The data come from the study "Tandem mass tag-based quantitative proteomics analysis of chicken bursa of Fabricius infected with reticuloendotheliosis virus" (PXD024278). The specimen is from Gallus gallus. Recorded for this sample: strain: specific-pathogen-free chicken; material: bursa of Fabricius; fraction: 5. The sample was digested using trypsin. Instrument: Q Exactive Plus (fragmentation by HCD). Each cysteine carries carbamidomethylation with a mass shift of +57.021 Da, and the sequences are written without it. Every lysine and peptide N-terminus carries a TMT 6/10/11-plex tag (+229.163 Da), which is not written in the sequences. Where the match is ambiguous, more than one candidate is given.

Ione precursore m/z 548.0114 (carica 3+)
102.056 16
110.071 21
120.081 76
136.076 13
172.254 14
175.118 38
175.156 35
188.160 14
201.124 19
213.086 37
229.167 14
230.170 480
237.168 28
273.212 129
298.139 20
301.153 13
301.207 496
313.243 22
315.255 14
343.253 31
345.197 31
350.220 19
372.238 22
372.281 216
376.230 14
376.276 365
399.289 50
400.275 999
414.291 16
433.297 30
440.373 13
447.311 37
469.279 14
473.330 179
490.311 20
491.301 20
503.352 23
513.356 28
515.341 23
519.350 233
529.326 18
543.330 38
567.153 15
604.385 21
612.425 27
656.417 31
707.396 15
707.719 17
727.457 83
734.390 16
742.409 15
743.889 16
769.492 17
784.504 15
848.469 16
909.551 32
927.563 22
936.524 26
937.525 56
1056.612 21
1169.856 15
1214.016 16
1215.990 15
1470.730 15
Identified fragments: 376.28 y1+ | 473.33 y2+ | 237.17 y2++ | 343.25 b1+ | 513.36 b3+ | 612.43 b4+ | 727.46 b5+ | 927.56 b7+ | 1056.61 b8+ | 909.55 b7-H2O+ | 315.26 a1+ | 102.06 Imm-E | 230.17 tag ion
Best candidate: LLGVDLSELPK
Probability: 95%
Elemental formula: C70[13C]8H134N14[15N]2O21; Theoretical neutral mass: 1641.0119 Da; Precursor mass error: +0.3 ppm; Share of listed intensity explained: 30%; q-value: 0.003; Protein match: tRNA wybutosine-synthesizing protein 4 (LCMT2, A0A8V0X6L3); Location: 155-165; Observed mass: 1641.012 Da